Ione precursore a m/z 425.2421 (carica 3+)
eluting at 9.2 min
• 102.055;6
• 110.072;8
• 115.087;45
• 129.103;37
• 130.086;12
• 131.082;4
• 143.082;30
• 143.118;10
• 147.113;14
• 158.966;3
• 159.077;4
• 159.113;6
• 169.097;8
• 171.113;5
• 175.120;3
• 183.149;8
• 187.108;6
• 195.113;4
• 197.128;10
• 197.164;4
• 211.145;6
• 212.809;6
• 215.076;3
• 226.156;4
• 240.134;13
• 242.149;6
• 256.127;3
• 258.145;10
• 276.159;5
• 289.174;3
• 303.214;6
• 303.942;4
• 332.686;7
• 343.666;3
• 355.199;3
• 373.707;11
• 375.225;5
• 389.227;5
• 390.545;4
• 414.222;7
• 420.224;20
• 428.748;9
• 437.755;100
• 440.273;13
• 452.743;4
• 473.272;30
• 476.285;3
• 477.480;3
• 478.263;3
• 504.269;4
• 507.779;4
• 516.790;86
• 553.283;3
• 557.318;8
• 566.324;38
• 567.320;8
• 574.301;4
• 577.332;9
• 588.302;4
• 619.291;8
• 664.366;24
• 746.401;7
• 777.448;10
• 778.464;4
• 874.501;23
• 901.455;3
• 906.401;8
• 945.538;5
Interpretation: AAVSAPLSHHRK [99%]
Formula: C55H92N20O15; Calculated monoisotopic mass: 1272.7051 Da; Share of listed intensity explained: 78%; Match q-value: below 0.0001; Source protein: Histidine-rich calcium-binding protein (Hrc, Q9WVE4); Position in protein: 588-599; Order not shown by the fragments: none
Explained peaks: 110.072 = imm H; 115.087 = a2; 129.103 = y1-H2O; 130.086 = y1-NH3; 131.082 = SA-CO internal; 143.082 = b2; 143.118 = AV-CO internal; 147.113 = y1; 159.077 = SA internal; 159.113 = VS-CO internal; 169.097 = AP internal; 171.113 = AV internal; 183.149 = PL-CO internal; 187.108 = VS internal; 211.145 = PL internal; 240.134 = AVS-H2O internal; 242.149 = b3; 256.127 = SAP internal; 258.145 = AVS internal; 303.214 = y2; 332.686 = y5^2+; 355.199 = VSAP internal; 389.227 = y6^2+; 428.748 = y7-H2O^2+; 437.755 = y7^2+; 440.273 = y3; 473.272 = y8^2+; 507.779 = y9-H2O^2+; 516.790 = y9^2+; 557.318 = y10-H2O^2+; 566.324 = y10^2+; 577.332 = y4; 664.366 = y5; 777.448 = y6; 874.501 = y7; 945.538 = y8

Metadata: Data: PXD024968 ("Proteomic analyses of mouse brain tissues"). Species: Mus musculus. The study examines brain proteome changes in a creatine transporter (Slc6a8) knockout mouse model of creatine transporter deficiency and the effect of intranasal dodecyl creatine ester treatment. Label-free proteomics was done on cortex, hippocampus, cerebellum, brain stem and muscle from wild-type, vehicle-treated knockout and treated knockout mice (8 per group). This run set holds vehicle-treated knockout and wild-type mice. Digestion protease: trypsin. Instrument = Q Exactive HF; fragmentation = HCD.